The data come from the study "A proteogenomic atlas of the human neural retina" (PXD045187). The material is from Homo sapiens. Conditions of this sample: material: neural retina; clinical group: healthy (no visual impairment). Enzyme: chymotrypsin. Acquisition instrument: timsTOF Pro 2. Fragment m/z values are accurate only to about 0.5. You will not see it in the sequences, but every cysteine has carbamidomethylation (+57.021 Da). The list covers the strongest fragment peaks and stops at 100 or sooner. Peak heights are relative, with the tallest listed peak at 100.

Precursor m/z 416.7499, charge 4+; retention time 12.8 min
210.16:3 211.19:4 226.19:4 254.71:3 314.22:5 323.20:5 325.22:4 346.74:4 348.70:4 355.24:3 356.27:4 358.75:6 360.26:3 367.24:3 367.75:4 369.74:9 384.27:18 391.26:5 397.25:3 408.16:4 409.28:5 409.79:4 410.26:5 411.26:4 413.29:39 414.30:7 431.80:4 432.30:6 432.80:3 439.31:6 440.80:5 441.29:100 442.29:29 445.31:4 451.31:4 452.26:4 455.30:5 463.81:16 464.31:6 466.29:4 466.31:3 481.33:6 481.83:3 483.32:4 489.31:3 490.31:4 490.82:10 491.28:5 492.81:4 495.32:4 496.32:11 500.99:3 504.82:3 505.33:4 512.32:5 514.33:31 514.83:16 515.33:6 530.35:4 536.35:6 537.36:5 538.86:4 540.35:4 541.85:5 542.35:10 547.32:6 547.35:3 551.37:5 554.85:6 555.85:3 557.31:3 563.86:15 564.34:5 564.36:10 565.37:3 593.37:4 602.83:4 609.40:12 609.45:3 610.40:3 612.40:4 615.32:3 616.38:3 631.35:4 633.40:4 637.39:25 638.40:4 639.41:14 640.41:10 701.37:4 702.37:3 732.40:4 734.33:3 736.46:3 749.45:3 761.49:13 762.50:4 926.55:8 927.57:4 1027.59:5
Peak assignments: b8^2 369.74, b4 384.27, y3 391.26, a5 413.29, b5 441.29, b5 isotope 442.29, y8^2 463.81, b10^2 496.32, y9^2 514.33, y10^2 563.86, a7 609.40, b7 or b13^2 637.39, y8 926.55, y8 isotope 927.57, y9 1027.59
Peptide call: RVAGGPVTPRKGPPKF
Certainty: 90%
Explained intensity: 45%
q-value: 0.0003
Source protein: Retinal rod rhodopsin-sensitive cGMP 3',5'-cyclic phosphodiesterase subunit gamma (PDE6G, P18545)
Cleavage: one end was not made by the enzyme
Residues the ladder does not order: R1-G4, P9-R10, K11-P13, P14-F16